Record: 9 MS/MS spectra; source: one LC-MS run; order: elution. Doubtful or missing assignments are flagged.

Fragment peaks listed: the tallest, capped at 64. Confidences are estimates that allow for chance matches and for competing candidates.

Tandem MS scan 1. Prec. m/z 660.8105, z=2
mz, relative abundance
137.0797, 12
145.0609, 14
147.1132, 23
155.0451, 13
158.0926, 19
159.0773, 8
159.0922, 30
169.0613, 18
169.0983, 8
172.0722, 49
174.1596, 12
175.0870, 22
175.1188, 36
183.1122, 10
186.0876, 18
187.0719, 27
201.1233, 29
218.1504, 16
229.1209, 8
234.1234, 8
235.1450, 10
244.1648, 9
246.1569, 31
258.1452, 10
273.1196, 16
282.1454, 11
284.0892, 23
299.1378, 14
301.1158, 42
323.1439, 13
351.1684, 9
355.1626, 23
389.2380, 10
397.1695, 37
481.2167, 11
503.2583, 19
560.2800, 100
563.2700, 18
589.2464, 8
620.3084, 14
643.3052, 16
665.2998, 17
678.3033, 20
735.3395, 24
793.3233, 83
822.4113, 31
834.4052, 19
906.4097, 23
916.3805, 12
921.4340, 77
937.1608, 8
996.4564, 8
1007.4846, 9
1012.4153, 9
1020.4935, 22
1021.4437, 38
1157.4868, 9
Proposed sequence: GNEVSVDC[Carbamidomethyl]ALEK
Confidence: almost certain
Next best: nothing close
Error: +2.8 ppm
Bonds covered: 8 of 11
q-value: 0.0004
Explained peaks:
147.1132,y1
155.0451,b2-NH3
172.0722,b2
258.1452,y2-H2O
273.1196,a3
284.0892,b3-NH3
301.1158,b3
389.2380,y3
620.3084,y5
735.3395,y6
834.4052,y7
921.4340,y8
1020.4935,y9
1157.4868,b11-NH3

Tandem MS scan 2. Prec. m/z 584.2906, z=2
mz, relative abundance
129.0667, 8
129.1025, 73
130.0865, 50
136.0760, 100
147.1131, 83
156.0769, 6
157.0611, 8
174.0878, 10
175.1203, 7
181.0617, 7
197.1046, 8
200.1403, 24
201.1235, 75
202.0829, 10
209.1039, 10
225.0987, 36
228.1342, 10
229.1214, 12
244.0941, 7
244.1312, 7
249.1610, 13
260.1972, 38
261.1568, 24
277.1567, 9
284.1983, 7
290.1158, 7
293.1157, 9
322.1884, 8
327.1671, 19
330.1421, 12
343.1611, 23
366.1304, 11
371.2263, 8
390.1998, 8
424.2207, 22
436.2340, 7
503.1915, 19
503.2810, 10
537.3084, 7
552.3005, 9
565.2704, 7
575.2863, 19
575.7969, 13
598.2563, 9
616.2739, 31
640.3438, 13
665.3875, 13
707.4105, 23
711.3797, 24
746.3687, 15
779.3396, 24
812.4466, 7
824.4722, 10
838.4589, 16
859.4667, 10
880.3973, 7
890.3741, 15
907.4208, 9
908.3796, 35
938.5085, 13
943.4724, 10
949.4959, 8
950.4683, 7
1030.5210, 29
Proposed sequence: HSYDIYEIK
Confidence: almost certain
Next best: nothing close
Error: +5.0 ppm
Bonds covered: 7 of 8
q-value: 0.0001
Explained peaks:
129.1025,y1-H2O
130.0865,y1-NH3
136.0760,immonium Y
147.1131,y1
197.1046,a2
225.0987,b2
249.1610,IY-CO internal
260.1972,y2
277.1567,IY internal
293.1157,YE internal
366.1304,SYD internal
371.2263,y3-H2O
503.1915,b4
552.3005,y4
575.2863,precursor-H2O++
616.2739,b5
665.3875,y5
779.3396,b6
890.3741,b7-H2O
908.3796,b7
943.4724,y7
1030.5210,y8

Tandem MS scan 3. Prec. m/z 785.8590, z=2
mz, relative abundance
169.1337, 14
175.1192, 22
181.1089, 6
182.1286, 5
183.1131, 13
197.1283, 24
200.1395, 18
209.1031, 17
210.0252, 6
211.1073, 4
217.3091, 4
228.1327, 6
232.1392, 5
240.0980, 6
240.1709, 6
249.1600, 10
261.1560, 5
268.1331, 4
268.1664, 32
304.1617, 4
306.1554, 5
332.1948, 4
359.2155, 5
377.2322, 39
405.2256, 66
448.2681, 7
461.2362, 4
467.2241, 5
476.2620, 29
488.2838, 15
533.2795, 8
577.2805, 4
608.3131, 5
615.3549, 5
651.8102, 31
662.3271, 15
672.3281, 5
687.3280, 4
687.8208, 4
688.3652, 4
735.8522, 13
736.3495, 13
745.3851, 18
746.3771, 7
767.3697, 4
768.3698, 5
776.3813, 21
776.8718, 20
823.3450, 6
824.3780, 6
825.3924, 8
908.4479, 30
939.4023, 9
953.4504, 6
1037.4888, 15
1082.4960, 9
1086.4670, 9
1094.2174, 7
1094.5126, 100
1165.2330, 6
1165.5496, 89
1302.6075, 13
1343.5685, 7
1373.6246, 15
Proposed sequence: QVEQFDESFEANK
Confidence: highly likely
Next best: nothing close
Error: +5.6 ppm
Bonds covered: 8 of 12
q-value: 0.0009
Explained peaks:
200.1395,a2
211.1073,b2-NH3
228.1327,b2
261.1560,y2
332.1948,y3
461.2362,y4
467.2241,b4-H2O
608.3131,y5
824.3780,y7
939.4023,y8
1086.4670,y9
1343.5685,y11

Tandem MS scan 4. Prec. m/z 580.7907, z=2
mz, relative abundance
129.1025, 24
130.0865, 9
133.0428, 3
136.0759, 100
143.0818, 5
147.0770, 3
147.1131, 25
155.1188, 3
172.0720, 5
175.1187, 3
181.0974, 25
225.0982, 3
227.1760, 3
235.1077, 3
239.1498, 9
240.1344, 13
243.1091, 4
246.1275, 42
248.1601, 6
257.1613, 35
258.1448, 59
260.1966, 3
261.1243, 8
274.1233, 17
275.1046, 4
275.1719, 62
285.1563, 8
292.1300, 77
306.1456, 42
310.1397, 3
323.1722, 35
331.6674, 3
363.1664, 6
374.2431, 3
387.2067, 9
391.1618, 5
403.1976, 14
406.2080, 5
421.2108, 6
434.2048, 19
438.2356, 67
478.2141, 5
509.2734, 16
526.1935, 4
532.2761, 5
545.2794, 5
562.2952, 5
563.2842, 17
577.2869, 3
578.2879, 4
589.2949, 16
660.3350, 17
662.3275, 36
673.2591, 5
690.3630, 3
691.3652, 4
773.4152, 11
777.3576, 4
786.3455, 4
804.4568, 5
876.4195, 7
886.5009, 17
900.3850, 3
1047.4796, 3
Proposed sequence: INGVDQC[Carbamidomethyl]NLK
Confidence: about even
Next best: LNGVDQC[Carbamidomethyl]NLK - about even
The sequence fits with Ile and with Leu.
Explained peaks for the first candidate:
129.1025,y1-H2O
130.0865,y1-NH3
133.0428,immonium C(cam)
147.1131,y1
257.1613,a3
260.1966,y2
285.1563,b3
331.6674,y5++
374.2431,y3
662.3275,y5
777.3576,y6
876.4195,y7
1047.4796,y9
Looks chimeric with: C[Carbamidomethyl]ILLAGPSGSGK, 2+, precursor 580.31. Ions: b2 274.1233, b3 387.2067, y6 532.2761, y7 589.2949, y8 660.3350, y9 773.4152, y10 886.5009

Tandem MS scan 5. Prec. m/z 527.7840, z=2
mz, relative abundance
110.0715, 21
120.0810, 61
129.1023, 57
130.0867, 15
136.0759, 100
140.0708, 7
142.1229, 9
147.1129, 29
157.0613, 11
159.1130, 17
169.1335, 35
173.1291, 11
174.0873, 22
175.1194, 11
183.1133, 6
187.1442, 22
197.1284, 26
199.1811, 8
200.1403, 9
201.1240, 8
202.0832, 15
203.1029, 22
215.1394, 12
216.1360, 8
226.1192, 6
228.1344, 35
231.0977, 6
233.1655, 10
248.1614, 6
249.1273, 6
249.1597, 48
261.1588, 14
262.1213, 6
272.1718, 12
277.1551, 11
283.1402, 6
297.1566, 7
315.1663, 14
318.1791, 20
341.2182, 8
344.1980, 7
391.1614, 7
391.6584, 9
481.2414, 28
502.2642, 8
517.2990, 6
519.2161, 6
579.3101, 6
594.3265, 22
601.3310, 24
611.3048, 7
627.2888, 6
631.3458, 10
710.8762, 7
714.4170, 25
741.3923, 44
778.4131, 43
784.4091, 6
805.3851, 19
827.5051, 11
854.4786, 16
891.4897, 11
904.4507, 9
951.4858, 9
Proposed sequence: YLFNEQLK
Confidence: almost certain
Next best: nothing close
Error: +3.7 ppm
Bonds covered: 5 of 7
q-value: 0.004
Explained peaks:
120.0810,immonium F
129.1023,y1-H2O
130.0867,y1-NH3
136.0759,immonium Y
147.1129,y1
249.1597,a2
277.1551,b2
391.1614,FNE internal
517.2990,y4
631.3458,y5
778.4131,y6
891.4897,y7
Looks chimeric with: INIIVTEPR, 2+, precursor 527.82. Ions: y1 175.1194, b2 228.1344, y2 272.1718, b3 341.2182, y4 502.2642, y5 601.3310, y6 714.4170, y7 827.5051

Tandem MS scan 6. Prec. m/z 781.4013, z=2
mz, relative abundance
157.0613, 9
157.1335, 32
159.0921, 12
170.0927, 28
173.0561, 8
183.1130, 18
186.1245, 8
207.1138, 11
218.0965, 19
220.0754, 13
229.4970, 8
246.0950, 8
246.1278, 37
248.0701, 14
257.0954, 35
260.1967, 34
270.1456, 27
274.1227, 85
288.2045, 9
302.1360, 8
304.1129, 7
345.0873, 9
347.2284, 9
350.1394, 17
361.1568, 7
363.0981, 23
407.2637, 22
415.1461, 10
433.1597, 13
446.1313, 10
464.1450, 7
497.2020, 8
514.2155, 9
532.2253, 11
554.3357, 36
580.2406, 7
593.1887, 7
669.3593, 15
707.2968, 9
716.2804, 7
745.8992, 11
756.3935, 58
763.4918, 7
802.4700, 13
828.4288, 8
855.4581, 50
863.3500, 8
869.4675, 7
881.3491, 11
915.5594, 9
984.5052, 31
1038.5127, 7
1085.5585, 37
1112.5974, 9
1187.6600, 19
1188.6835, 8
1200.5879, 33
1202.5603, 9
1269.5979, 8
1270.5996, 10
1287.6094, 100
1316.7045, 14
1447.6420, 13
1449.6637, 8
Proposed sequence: NMEGTNINLLDSIK
Confidence: highly likely
Next best: nothing close
Error: +4.0 ppm
Bonds covered: 6 of 13
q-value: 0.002
Explained peaks:
218.0965,a2
260.1967,y2
347.2284,y3
802.4700,y7
915.5594,y8
1187.6600,y11
1316.7045,y12
Looks chimeric with: LC[Carbamidomethyl]SDTEVSDFFIK, 2+, precursor 780.87. Ions: b2 274.1227, b3 361.1568, y3 407.2637, y4 554.3357, y5 669.3593, y6 756.3935, y7 855.4581, y8 984.5052, y11 1287.6094, y12 1447.6420

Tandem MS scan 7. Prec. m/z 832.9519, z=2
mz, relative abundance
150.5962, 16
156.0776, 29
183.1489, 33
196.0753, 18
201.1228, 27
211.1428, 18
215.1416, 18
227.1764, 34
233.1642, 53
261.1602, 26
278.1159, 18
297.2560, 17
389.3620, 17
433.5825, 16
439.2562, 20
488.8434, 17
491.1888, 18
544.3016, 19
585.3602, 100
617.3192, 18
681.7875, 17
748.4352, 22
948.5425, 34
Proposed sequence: LFNDNISLYPLIDK
Confidence: highly likely
Next best: nothing close
Error: +4.3 ppm
Bonds covered: 4 of 13
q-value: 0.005
Explained peaks:
233.1642,a2
261.1602,b2
439.2562,PLID internal
491.1888,FNDN internal
585.3602,y5
748.4352,y6
948.5425,y8

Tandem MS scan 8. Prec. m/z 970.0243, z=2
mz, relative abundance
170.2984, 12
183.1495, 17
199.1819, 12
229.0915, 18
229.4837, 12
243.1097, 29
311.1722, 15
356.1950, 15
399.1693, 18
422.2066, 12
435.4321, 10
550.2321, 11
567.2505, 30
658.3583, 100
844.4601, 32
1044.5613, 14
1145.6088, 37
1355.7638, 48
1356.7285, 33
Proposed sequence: QNINNPITSISVPDWLK
Confidence: highly likely
Next best: nothing close
Error: +6.7 ppm
Bonds covered: 5 of 16
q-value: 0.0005
Explained peaks:
243.1097,b2
356.1950,b3
399.1693,PDW internal
567.2505,b5-NH3
658.3583,y5
844.4601,y7
1355.7638,y12

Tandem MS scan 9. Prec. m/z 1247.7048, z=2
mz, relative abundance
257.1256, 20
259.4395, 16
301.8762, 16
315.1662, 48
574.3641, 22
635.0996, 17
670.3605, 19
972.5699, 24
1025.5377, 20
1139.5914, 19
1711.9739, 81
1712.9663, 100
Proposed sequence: NSIVQQIPSNNLTIGDIIIINSK
Confidence: about even
Next best: nothing close
Explained peaks:
257.1256,QQ internal
315.1662,b3
574.3641,y5
670.3605,b6
972.5699,y9
1711.9739,y16
1712.9663,y16 13C

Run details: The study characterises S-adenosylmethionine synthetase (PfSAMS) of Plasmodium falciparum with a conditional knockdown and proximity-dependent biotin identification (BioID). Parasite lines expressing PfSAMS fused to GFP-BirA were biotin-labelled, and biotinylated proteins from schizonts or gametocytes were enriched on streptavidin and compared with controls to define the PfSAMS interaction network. Sample conditions: organism: Plasmodium falciparum; strain: NF54; extract: streptavidin pull-down of biotinylated proteins; method: nanoLC-MS/MS Orbitrap Exploris 480 DDA positive mode. The protease here was trypsin. Note that fragmentation was by HCD.